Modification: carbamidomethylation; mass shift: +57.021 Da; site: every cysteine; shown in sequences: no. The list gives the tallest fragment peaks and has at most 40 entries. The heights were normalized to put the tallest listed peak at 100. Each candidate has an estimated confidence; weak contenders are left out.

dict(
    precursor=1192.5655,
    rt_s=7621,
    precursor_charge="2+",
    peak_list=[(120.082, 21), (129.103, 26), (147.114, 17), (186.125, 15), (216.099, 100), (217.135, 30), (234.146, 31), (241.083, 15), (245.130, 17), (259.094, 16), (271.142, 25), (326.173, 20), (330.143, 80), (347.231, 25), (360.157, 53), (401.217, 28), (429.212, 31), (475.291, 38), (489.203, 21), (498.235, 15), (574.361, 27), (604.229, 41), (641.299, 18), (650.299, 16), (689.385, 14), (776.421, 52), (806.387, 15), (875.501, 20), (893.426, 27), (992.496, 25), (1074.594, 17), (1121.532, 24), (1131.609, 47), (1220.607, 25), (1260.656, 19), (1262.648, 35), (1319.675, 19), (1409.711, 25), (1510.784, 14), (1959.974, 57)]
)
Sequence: VGNPFDEDTFMGAQVSDVQLSK - confident, 99%
Formula: C103H158N26O37S
Precursor error: +6.8 ppm
Cleavages seen: 12 of 21
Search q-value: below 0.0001
Species: Candida albicans
Observed mass: 2383.116 Da
Ions assigned: 360.16 = int(PFD), 776.42 = y7, 1131.61 = y11, 604.23 = int(PFDED), 475.29 = y4, 1262.65 = y12, 234.15 = y2, 574.36 = y5, 129.10 = a2, 1409.71 = y13, 347.23 = y3, 271.14 = b3, 489.20 = int(PFDE), 120.08 = imm. F, 147.11 = y1, 1074.59 = y10, 498.24 = b5-NH3, 689.39 = y6

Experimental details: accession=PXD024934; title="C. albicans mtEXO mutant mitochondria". Species of origin: Candida albicans. Digested with trypsin. For these measurements the instrument was LTQ Orbitrap Elite and fragmentation was done by HCD.